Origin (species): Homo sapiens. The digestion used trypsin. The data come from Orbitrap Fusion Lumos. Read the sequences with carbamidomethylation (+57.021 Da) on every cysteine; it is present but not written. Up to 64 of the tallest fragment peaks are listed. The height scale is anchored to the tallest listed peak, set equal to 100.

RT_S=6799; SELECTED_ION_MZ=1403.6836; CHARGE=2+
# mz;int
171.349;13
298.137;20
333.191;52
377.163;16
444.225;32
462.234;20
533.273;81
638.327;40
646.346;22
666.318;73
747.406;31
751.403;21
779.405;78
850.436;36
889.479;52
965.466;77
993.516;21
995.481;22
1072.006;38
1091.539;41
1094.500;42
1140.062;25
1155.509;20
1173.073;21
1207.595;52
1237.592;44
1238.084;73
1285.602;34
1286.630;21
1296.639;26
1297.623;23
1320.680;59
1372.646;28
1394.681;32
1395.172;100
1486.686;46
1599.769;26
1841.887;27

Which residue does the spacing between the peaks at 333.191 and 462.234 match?
Delta = 129.043; match: glutamate (E) (residue mass 129.043).

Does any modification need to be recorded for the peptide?
No, nothing to report.

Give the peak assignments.
333.191,y2 +WK
462.234,y3 +E
533.273,y4 +A
646.346,y5 +I
747.406,y6 +T
889.479,y8 +AA
1091.539,y10 +SD
1285.602,y12 +GH
1372.646,y13 +S
1486.686,y14 +N
1599.769,y15 +I
1841.887,y17 +EL
1296.639,y24^2
666.318,b6
779.405,b7 +L
850.436,b8 +A
965.466,b9 +D
1094.500,b10 +E
1207.595,b11 +L
1320.680,b12 +I
1173.073,b23^2
1237.592,b24^2 +E
444.225,y3-H2O
298.137,b3-H2O
1072.006,b21-H2O^2
638.327,a6
751.403,a7
1394.681,parent-H2O^2
1395.172,parent-NH3^2
1238.084,b24^2 M+1

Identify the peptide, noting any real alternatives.
VDTVNHLADELINSGHSDAATIAEWK
ID confidence: 0.99
Could also be: none

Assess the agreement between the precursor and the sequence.
That is an error of -1.5 ppm, since the calculated m/z is 1403.6858.

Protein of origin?
Spectrin beta chain, non-erythrocytic 1 (SPTBN1, Q01082), residues 1755 to 1780.